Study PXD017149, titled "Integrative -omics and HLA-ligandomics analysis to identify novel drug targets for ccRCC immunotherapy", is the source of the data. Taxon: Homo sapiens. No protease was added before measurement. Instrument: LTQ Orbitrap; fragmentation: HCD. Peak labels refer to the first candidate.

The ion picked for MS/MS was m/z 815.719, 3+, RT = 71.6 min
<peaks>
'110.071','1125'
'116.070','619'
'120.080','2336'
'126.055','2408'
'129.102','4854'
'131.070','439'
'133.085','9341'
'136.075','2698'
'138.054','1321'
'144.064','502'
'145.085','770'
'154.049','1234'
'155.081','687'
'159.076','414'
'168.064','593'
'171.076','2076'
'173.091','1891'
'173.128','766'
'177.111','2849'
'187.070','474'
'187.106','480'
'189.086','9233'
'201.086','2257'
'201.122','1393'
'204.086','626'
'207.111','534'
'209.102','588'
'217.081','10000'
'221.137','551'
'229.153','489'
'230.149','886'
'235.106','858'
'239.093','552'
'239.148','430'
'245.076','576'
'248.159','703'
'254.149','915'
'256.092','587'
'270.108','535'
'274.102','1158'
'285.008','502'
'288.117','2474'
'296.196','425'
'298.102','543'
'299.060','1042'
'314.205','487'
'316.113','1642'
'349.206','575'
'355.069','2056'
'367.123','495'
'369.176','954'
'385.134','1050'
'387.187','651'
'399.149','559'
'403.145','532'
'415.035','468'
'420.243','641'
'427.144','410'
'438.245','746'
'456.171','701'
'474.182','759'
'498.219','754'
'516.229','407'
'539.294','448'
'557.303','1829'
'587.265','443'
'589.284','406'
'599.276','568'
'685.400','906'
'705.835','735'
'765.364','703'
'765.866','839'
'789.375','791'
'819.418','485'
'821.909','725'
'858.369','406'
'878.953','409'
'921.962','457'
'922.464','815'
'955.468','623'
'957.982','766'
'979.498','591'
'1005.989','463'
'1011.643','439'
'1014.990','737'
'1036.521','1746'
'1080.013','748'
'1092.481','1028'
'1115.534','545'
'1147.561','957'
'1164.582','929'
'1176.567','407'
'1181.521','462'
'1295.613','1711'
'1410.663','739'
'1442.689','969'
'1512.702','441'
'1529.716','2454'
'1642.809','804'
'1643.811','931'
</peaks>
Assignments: 248.159 (y2 +KT), 349.206 (y3 +T), 420.243 (y4 +A), 557.303 (y5 +H), 685.400 (y6 +K), 979.498 (y8 +YM), 1036.521 (y9 +G), 1164.582 (y10 +Q), 1295.613 (y11 +M), 1442.689 (y12 +F), 1529.716 (y13 +S), 765.364 (y13^2), 1642.809 (y14 +L), 821.909 (y14^2), 921.962 (y16^2 +SL), 1014.990 (y18^2 +DA), 217.081 (b2 +SE), 288.117 (b3 +A), 230.149 (y2-H2O), 116.070 (y2-NH3^2), 539.294 (y5-H2O), 1147.561 (y10-NH3), 1512.702 (y13-NH3), 1005.989 (y18-H2O^2), 270.108 (b3-H2O), 399.149 (b4-H2O), 189.086 (a2), 155.081 (internal AT-H2O), 159.076 (internal AS), 173.091 (internal AT), 173.128 (internal SL-CO), 187.070 (internal DA), 201.086 (internal EA), 201.122 (internal SL), 207.111 (internal SF-CO), 209.102 (internal HA), 235.106 (internal SF), 245.076 (internal ED), 256.092 (internal DAS-H2O), 274.102 (internal DAS), 296.196 (internal SLL-H2O), 298.102 (internal AED-H2O), 314.205 (internal SLL), 316.113 (internal AED), 387.187 (internal DASL), 403.145 (internal EDAS), 438.245 (internal KHAT), 110.071 (H immonium), 120.080 (F immonium), 136.075 (Y immonium), 765.866 (y13^2 M+1), 922.464 (y16^2 M+1), 1643.811 (y14 M+1)
Leading candidate: SEAEDASLLSFMQGYMKHATKT (prob. 99%)
Chemical formula: C105H165N27O36S2
Bonds covered: 16 of 21
Organism: Homo sapiens
Precursor neutral mass: 2444.135 Da
Order not shown by the fragments: S1-E2, D5-A6, S7-L8, Y15-M16, K21-T22